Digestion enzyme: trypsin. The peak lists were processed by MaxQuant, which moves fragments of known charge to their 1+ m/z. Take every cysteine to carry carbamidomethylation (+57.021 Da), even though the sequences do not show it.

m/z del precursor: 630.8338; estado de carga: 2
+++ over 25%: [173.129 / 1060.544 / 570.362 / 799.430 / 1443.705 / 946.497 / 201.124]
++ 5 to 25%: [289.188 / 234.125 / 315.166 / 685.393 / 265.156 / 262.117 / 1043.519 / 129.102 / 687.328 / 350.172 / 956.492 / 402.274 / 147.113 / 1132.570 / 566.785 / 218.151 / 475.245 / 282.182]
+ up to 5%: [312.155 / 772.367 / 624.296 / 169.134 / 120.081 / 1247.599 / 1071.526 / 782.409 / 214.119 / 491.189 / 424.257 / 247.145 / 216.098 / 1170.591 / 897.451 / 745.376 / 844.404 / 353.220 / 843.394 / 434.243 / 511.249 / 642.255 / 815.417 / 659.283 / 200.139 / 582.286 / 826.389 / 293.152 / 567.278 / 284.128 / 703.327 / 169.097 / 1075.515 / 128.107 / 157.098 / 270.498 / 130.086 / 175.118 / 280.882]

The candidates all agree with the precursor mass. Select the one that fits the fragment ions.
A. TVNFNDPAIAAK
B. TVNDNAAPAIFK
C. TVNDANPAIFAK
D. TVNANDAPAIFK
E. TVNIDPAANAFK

Answer: A

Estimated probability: 99%
Ion assignments: y(1) 147.113, y(2) 218.151, y(3) 289.188, y(4) 402.274, y(6) 570.362, y(7) 685.393, y(8) 799.430, y(9) 946.497, y(10) 1060.544, b(2) 201.124, b(3) 315.166, b(10) 1043.519, y(1)-H2O 129.102, y(1)-NH3 130.086, y(2)-H2O 200.139, y(8)-NH3 782.409, a(2) 173.129, int(PA) 169.097, int(VN) 214.119, int(NF-CO) 234.125, int(NF) 262.117, int(PAI) 282.182, int(PAIA) 353.220, int(PAIAA) 424.257, int(NFND) 491.189, F immonium 120.081